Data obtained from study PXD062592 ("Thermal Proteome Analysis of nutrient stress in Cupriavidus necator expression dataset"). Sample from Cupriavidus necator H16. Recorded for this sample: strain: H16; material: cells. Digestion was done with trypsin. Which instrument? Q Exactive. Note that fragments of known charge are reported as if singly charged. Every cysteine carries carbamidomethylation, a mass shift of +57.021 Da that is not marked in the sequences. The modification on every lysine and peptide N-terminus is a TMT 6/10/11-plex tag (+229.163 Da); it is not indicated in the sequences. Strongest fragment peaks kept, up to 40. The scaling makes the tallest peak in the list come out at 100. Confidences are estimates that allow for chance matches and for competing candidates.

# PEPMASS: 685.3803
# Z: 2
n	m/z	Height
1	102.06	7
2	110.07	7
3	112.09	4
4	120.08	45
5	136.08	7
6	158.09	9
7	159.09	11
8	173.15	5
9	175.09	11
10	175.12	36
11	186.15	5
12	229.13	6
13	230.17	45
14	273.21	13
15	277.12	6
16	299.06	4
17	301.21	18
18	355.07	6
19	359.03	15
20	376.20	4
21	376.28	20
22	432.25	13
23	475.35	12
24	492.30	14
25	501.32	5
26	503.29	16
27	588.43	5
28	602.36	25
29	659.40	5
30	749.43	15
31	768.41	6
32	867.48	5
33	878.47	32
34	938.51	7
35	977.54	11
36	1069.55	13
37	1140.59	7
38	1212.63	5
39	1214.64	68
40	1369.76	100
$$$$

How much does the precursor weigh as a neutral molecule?
The m/z less the proton mass (1.00728), all multiplied by 2, is 1368.746 Da.

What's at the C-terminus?
That is arginine (R).

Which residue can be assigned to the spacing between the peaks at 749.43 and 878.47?
They sit 129.04 apart, and that matches glutamate (E) (residue mass 129.04).

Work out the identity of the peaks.
175.12 is y1+ +R; 492.30 is y4+ +VFA; 768.41 is y6+ +FE; 867.48 is y7+ +V; 938.51 is y8+ +A; 1069.55 is y9+ +M; 301.21 is b1+ +A; 432.25 is b2+ +M; 503.29 is b3+ +A; 602.36 is b4+ +V; 749.43 is b5+ +F; 878.47 is b6+ +E; 977.54 is b7+ +V; 158.09 is y1-NH3+; 229.13 is y2-NH3+; 376.20 is y3-NH3+; 273.21 is a1+; 1369.76 is parent+; 277.12 is int. FE; 102.06 is imm. E; 112.09 is imm. R-NH3; 120.08 is imm. F; 230.17 is intact tag

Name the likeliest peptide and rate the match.
AMAVFEVFAR (prob. 0.99)

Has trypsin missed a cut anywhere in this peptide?
Missed cleavages: none.